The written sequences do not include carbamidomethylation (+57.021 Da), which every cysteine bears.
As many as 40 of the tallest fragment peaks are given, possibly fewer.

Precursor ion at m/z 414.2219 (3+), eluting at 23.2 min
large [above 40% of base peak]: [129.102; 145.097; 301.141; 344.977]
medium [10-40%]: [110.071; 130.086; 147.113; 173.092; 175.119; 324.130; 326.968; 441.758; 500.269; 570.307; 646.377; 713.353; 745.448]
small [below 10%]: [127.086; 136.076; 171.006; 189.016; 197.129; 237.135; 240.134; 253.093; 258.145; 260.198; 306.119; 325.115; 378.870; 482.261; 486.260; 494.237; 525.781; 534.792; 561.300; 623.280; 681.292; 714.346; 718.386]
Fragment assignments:
y1-H2O 129.102
a2 145.097
y1 147.113
y7²⁺ 441.758
y5 646.377
y1-NH3 130.086
internal ADH 324.130
immonium H 110.071
y6 745.448
b2 173.092
y10²⁺ 570.307
internal EEKL 500.269
y9²⁺ 534.792
y2 260.198
y9-H2O²⁺ 525.781
y10-H2O²⁺ 561.300
internal VEEK 486.260
Peptide: TAADHVEEKLK, 0.99
Modified residues: none | Monoisotopic mass: 1239.6459 Da | Intensity explained: 51% | Cleavages seen: 7 of 10 | Protein's organism: Homo sapiens | Precursor neutral mass: 1239.644 Da

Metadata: Sample organism: Homo sapiens. Protein digestion was performed with trypsin. Fragmentation was done with HCD.